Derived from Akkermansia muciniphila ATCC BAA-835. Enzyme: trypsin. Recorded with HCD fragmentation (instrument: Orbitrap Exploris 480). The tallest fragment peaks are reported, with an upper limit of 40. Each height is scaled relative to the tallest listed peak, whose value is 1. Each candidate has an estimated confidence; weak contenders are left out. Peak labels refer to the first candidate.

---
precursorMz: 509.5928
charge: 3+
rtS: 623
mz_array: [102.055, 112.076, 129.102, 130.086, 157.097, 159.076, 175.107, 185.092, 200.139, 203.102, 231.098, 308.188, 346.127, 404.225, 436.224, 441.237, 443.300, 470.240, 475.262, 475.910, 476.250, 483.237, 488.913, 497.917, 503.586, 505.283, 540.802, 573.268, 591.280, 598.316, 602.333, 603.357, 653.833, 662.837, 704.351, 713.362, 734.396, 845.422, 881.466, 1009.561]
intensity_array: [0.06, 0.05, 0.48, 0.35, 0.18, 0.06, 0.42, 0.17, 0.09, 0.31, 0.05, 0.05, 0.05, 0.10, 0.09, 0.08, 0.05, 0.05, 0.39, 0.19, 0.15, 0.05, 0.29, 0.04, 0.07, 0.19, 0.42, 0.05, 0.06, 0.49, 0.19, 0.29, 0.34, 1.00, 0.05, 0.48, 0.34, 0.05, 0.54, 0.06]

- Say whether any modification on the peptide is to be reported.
  Nope.

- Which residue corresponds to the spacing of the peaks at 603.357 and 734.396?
  The two peaks differ by 131.039; this matches methionine (M), residue mass 131.040.

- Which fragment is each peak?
  662.837: y11²⁺
881.466: y7
598.316: y10²⁺
713.362: y12²⁺
175.107: a2
540.802: y9²⁺
475.262: y4
734.396: y6
653.833: y11-H2O²⁺
203.102: b2
603.357: y5
505.283: y8²⁺
475.910: y12³⁺
185.092: b2-H2O
404.225: y3
200.139: internal-AK
441.237: y7²⁺
503.586: precursor-H2O³⁺
1009.561: y8
102.055: Imm-E
346.127: internal-TED
704.351: y12-H2O²⁺
231.098: internal-TE

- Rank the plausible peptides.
  TTEDAKFMKAQTR (99%)